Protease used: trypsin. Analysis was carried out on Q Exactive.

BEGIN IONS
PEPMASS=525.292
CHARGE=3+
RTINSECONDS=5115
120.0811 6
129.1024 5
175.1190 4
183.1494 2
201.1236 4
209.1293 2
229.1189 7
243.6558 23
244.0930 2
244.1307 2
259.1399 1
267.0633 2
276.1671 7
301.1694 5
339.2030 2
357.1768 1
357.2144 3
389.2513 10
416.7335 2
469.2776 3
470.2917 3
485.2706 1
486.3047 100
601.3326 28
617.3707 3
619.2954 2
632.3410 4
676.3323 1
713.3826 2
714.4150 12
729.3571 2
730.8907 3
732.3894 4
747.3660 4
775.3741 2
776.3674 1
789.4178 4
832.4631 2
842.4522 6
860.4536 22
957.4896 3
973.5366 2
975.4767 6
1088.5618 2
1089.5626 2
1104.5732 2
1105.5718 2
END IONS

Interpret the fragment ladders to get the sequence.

The precursor's neutral mass is 1572.854 Da, given m/z 525.292 and charge 3+.

y ions: C-terminus first, starting mass water plus a proton (19.018):
y1 175.1190: +156.1012 = R
y2 276.1671: +101.0481 = T
y3 389.2513: +113.0842 = L/I
y4 486.3047: +97.0534 = P
y5 601.3326: +115.0279 = D
y6 714.4150: +113.0824 = L/I
y 1104.5732: +390.1582 = a stretch that the mass alone does not identify
From the end of the y ladder to the whole peptide (MH+): 469.29 = a stretch that the mass alone does not identify

b ladder, starting at 1.007 for a proton, read from the N-terminus:
b2 229.1189: +228.1116 = possibly D + L/I, or E + V, or M + P (order not shown)
b3 357.2144: +128.0955 = K
b5 617.3707: +260.1563 = possibly F + L/I (order not shown)
b6 732.3894: +115.0187 = D
b7 789.4178: +57.0284 = G
b8 860.4536: +71.0358 = A
b9 973.5366: +113.0830 = L/I
b10 1088.5618: +115.0252 = D

b 357.2144 plus y 1104.5732 differs from the neutral mass plus two protons by 113.08 = L/I
b 617.3707 plus y 1104.5732 differs from the neutral mass plus two protons by 147.08 = F

Together the steps give <228.1116>KLFDGALDPLTR, with each open stretch written as its mass. Read L as L or I.

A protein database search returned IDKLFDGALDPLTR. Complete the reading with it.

228.1116 Da is ID, whose residues add up to 228.111.
The whole peptide comes to 1572.851 Da, against 1572.854 measured.

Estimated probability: 0.99
Assigned peaks:
mz,ion
120.0811,imm(F)
175.1190,y1
201.1236,a2
229.1189,b2
243.6558,y4^2
244.0930,internal DGA
244.1307,internal DK
259.1399,y2-NH3
276.1671,y2
301.1694,y5^2
339.2030,b3-H2O
357.1768,internal DGAL
357.2144,b3
389.2513,y3
469.2776,y4-NH3
486.3047,y4
601.3326,y5
617.3707,b5
714.4150,y6
730.8907,y13^2
732.3894,b6
789.4178,b7
832.4631,a8
860.4536,b8
973.5366,b9
1088.5618,b10
1089.5626,b10 13C
1104.5732,y10
1105.5718,y10 13C